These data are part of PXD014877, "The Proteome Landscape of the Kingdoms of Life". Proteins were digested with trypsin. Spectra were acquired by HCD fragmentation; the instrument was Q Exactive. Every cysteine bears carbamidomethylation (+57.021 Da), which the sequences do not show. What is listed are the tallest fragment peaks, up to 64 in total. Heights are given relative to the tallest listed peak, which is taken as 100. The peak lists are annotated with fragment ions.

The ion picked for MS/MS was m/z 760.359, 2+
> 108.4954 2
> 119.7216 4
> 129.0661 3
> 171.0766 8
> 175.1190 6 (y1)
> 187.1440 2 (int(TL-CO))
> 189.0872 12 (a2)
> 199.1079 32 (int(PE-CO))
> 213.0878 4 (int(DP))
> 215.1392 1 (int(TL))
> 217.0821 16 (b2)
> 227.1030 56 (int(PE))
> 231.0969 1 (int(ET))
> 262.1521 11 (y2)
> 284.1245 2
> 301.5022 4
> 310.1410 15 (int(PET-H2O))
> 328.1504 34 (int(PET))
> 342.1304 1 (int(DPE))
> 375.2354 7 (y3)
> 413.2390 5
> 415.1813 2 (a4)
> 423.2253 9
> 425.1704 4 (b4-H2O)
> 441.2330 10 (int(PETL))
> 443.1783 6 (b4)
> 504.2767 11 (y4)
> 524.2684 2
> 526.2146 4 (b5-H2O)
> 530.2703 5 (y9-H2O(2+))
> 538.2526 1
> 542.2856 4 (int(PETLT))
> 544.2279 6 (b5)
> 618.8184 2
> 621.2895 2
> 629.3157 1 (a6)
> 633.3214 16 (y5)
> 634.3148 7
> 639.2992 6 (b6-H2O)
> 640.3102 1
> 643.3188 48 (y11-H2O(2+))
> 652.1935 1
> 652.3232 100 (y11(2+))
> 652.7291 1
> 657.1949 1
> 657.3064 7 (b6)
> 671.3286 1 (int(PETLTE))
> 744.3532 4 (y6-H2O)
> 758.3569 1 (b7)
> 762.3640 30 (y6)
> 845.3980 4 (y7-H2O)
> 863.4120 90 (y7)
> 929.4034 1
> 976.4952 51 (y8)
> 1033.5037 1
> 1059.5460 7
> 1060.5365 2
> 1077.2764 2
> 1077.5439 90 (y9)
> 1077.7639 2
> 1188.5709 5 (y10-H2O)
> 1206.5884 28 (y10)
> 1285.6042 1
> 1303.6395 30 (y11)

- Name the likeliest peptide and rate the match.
  TDPETLTEEEISR [almost certain, 99%]

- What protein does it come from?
  Monofunctional C1-tetrahydrofolate synthase, mitochondrial (MTHFD1L, A0A8V0XSP4, Gallus gallus), residues 509 to 521.

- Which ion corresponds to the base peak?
  The ion y11(2+) accounts for m/z 652.3232: the last 11 residues (PETLTEEEISR), charge 2+.

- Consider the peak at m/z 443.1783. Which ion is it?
  What appears at m/z 443.1783 is b4, namely the first 4 residues (TDPE), charge 1+.